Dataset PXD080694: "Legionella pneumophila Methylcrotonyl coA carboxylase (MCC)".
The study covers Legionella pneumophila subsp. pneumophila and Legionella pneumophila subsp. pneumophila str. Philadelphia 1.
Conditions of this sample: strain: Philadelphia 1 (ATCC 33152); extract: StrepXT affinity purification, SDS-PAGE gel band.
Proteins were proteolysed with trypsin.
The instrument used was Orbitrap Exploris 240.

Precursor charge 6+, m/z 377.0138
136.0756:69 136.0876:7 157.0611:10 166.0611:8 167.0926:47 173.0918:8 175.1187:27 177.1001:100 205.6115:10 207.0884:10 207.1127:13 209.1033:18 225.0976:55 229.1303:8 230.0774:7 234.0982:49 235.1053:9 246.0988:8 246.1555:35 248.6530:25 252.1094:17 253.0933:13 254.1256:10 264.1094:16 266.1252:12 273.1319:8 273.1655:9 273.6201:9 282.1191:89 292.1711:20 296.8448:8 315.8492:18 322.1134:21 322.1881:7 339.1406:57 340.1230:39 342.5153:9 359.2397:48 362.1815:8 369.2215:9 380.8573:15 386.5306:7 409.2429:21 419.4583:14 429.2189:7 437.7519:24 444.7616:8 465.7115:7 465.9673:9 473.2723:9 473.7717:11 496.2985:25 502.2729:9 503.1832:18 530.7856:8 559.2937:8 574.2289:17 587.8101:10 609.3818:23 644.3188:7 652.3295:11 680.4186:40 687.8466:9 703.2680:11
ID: HSGVSDHYAENDAH(cam)ALHLAR, probability 0.35; or HSGVSDHYAEND(cam)AHALHLAR, probability 0.15; or HSGVSDHYAE(cam)NDAHALHLAR, probability 0.15
Same sequence; the site is what is uncertain.
Neutral mass: 2256.039 Da
Peaks accounted for (first sequence):
m/z 282.1191: b3
m/z 136.0756: Imm-Y
m/z 225.0976: b2
m/z 359.2397: y3
m/z 680.4186: y6
m/z 340.1230: int SDH
m/z 246.1555: y2
m/z 175.1187: y1
m/z 248.6530: y4 2+
m/z 496.2985: y4
m/z 437.7519: y7 2+
m/z 609.3818: y5
m/z 322.1134: int SDH-H2O
m/z 292.1711: y7 3+
m/z 315.8492: y8 3+
m/z 264.1094: b3-H2O
m/z 253.0933: int DH
m/z 207.1127: int YA-CO
m/z 266.1252: int AH(cam)
m/z 652.3295: y11 2+
m/z 587.8101: y10 2+
m/z 254.1256: a3
m/z 207.0884: b2-H2O
m/z 687.8466: y12 2+
m/z 235.1053: int YA
m/z 473.2723: y8 2+
m/z 229.1303: y2-NH3
m/z 530.7856: y9 2+
m/z 230.0774: int ND
m/z 322.1881: int ALH